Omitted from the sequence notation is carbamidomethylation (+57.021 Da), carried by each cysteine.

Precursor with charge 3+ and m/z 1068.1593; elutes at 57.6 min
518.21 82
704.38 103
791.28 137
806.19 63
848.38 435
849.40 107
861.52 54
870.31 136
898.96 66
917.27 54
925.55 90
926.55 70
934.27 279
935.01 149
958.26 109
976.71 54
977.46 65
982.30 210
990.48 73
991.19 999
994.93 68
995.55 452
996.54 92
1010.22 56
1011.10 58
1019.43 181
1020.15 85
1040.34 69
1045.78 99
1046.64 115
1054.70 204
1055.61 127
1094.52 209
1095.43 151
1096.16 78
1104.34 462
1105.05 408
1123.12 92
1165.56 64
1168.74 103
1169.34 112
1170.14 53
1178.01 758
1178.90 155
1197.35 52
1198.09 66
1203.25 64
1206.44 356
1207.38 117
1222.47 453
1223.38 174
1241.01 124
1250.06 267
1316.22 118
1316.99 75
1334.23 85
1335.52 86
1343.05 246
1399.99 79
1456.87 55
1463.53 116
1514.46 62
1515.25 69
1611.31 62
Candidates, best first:
* TGHEFPECPWEQLQGAIGAVFGSWNNDR | secure
Elemental formula: C142H200N40O44S; Monoisotopic mass: 3201.4363 Da; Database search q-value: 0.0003; Protein's organism: Akkermansia muciniphila; Neutral mass: 3201.456 Da
Fragment ions:
y(4): 518.21
y(5): 704.38
y(6): 791.28
y(7): 848.38
y(7) iso1: 849.40
b(14)-H2O++: 861.52
b(14)++: 870.31
b(15)++: 898.96
y(17)++: 917.27
b(16)-H2O++: 925.55
b(16)++: 934.27
b(8): 958.26
y(8)-H2O: 977.46
b(17)++: 991.19
y(8): 995.55
y(8) iso1: 996.54
b(18)++: 1019.43
y(9): 1094.52
y(9) iso1: 1095.43
b(20)++: 1104.34
y(20)++: 1123.12
y(10): 1165.56
b(21)-H2O++: 1169.34
b(21)++: 1178.01
y(21)++: 1203.25
b(22)++: 1206.44
y(11): 1222.47
y(11) iso1: 1223.38
b(23)-H2O++: 1241.01
b(23)++: 1250.06
y(23)++: 1316.22
b(24)-H2O++: 1334.23
y(12): 1335.52
b(24)++: 1343.05
y(14): 1463.53

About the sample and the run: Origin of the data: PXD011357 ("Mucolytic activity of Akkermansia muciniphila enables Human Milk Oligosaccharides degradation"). organism=Akkermansia muciniphila ATCC BAA-835. Conditions of this sample: strain: Muc T (ATCC BAA-835); material: cells; genotype: wild type; medium: basal medium with 0.5% purified mucin; time: 15 h. The digestion used trypsin. Setup: LTQ Orbitrap, CID. The fragment scans are low resolution (about ±0.5 m/z).